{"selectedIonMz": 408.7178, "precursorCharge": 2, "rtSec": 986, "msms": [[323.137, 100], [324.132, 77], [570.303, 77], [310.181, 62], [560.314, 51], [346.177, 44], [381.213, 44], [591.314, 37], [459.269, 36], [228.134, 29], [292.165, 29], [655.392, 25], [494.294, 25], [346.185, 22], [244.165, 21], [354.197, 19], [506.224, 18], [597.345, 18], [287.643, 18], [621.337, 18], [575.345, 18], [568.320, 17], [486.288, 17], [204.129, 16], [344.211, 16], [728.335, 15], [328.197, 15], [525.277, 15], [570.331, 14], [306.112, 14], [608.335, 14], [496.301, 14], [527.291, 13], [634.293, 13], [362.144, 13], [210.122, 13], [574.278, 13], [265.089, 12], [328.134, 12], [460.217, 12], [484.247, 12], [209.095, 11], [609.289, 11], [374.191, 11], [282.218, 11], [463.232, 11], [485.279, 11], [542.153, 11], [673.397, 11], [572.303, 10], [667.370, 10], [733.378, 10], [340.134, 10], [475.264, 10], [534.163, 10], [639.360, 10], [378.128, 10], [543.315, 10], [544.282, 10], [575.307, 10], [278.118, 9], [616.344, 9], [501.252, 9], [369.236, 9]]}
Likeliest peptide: (pyro)-QPNLAYK (prob. 0.95)
Modified residues: cyclisation to pyroglutamate on the N-terminus
Theoretical neutral mass: 815.4178 Da
Precursor mass error: +4.0 ppm
Share of listed intensity explained: 26%
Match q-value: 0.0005
Organism: Caulobacter vibrioides
Precursor neutral mass: 815.421 Da
Order not fixed by the main ion series: Q1-P2, Y6-K7
Peaks accounted for: 209.095 b2, 292.165 y2-18, 306.112 b3-17, 310.181 y2, 323.137 b3, 381.213 y3, 494.294 y4, 591.314 y5-17, 608.335 y5
Likely co-fragmented peptide: GSITINGR (2+, m/z 409.23): 346.185 y3, 459.269 y4, 560.314 y5, 673.397 y6

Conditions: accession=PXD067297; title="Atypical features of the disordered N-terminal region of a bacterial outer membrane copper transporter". Source species: Caulobacter vibrioides NA1000. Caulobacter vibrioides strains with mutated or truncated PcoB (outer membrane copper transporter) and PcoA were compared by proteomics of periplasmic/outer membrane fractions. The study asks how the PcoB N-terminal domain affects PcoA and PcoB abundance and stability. Recorded for this sample: strain: NA1000; medium: PYE. Enzyme: trypsin. MS instrument: timsTOF Pro.